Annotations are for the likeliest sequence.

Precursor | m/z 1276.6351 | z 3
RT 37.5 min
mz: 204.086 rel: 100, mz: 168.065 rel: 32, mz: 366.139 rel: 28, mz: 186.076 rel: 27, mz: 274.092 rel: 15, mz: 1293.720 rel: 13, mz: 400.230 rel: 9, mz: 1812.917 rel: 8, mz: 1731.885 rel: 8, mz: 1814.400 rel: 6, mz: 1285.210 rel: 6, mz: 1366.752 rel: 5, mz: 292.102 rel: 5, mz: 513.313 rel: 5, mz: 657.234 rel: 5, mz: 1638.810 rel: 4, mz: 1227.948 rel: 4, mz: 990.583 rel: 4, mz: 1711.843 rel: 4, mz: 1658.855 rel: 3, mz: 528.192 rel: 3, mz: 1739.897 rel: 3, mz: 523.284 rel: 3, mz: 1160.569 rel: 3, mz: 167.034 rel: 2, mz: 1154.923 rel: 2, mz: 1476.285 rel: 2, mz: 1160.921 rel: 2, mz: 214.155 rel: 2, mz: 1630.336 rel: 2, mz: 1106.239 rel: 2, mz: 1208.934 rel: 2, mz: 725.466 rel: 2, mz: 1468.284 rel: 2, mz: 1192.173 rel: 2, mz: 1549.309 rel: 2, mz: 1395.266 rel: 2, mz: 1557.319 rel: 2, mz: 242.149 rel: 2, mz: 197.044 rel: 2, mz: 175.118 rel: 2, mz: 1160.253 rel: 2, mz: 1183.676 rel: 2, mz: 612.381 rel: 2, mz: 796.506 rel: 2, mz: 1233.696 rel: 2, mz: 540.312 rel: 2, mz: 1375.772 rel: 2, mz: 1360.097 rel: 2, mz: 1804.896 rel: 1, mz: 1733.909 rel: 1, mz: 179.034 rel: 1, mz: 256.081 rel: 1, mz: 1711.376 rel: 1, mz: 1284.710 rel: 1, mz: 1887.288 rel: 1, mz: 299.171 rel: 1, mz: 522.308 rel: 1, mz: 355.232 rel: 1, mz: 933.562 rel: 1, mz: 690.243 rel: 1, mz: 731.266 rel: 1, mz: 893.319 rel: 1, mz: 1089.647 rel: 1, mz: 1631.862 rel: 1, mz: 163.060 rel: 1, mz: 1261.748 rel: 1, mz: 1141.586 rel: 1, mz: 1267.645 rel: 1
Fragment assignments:
y1 +R	175.12
y4 +PAG	400.23
y5 +L	513.31
y6 +V	612.38
y7 +L	725.47
y8 +A	796.51
y9 +H	933.56
y10 +G	990.58
y11 +V	1089.65
y14 +NTA	1375.77
b2 +QL	242.15
b3 +I	355.23
b5 +NA	540.31
b5-H2O	522.31
b5-NH3	523.28
a2	214.16
HexNAc-2H2O	168.07
HexNAc-H2O	186.08
HexNAc	204.09
HexHexNAc	366.14
Hex2HexNAc	528.19
Y0++	1192.17
Y1++	1293.72
Y1+Fuc++	1366.75
Y2++	1395.27
Y2+Fuc++	1468.28
Y3++	1476.29
Y4++	1557.32
internal-INA	299.17
Call: QLINALQINNTAVGHALVLPAGR carrying about 1445 Da of N-glycan of unsettled composition (probable)
Measured neutral mass: 3826.883 Da

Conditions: Enzyme: trypsin. MS/MS fragmentation: HCD.